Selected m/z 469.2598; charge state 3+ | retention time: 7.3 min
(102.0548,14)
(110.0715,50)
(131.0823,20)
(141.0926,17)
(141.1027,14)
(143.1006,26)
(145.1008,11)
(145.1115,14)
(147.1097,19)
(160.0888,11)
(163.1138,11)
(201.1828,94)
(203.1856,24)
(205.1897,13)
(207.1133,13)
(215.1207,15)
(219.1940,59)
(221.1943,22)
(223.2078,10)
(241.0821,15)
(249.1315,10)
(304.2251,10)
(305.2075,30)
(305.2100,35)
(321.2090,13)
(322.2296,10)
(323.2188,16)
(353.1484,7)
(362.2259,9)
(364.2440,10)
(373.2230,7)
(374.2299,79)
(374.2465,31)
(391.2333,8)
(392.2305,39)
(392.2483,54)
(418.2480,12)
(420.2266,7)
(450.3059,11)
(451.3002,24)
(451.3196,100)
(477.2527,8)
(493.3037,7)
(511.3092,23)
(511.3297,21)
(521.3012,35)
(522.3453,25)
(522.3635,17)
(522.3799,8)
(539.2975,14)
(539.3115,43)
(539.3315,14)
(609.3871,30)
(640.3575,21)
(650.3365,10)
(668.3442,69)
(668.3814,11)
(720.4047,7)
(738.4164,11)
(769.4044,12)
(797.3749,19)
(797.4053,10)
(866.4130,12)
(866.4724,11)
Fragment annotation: y1 451.32 | y2 522.36 | y3 609.39 | y4 738.42 | b1 392.25 | b2 539.31 | b3 668.34 | b4 797.41 | b2-H2O 521.30 | b3-H2O 650.34 | b5-H2O 866.41 | a1 364.24 | a2 511.31 | a3 640.36 | a4 769.40 | imm(E) 102.05
Ranked matches:
1. [iTRAQ8plex]-SFEESAK[iTRAQ8plex], probability 99%
Theoretical neutral mass: 1404.7710 Da | Error: -9.6 ppm | Matched intensity: 33% | Precursor neutral mass: 1404.758 Da

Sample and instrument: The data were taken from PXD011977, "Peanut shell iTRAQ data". The biological material was derived from Arachis hypogaea. Experimental condition: run type: fraction series; material: shell; extract: high-pH reversed-phase peptide fraction; itraq channels: mixed treatment conditions. The protein sample was treated with trypsin for digestion. Instrument = TripleTOF 5600.